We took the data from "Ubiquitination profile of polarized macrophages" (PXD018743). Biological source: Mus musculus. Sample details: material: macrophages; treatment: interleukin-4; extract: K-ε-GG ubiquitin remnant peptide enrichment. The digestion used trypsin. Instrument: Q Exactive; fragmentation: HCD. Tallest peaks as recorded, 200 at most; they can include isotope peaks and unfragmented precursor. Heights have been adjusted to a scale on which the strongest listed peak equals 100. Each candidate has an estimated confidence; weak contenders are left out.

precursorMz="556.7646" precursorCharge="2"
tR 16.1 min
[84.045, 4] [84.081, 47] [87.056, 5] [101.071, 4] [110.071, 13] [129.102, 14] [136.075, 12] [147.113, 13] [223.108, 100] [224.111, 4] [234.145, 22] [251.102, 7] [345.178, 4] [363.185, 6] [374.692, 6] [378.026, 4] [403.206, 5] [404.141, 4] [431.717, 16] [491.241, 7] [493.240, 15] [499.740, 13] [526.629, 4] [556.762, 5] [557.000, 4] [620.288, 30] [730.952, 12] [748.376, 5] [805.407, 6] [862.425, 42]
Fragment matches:
84.045: Imm-E-H2O
84.081: Imm-K-NH3
101.071: Imm-Q
129.102: y1-H2O
136.075: Imm-Y
147.113: y1
223.108: a2
224.111: a2 isotope
234.145: y2
251.102: b2
345.178: y3-H2O
363.185: y3
431.717: y6++
491.241: y4
493.240: b3
556.762: precursor++
620.288: y5
862.425: y6
First choice: SYK[+114.0429]EQESK
How sure: confident, 99%
PTMs: a diglycine remnant of ubiquitin on K3 | Calculated monoisotopic mass: 1111.5146 Da | Share of listed intensity explained: 81% | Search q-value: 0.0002 | Measured neutral mass: 1111.515 Da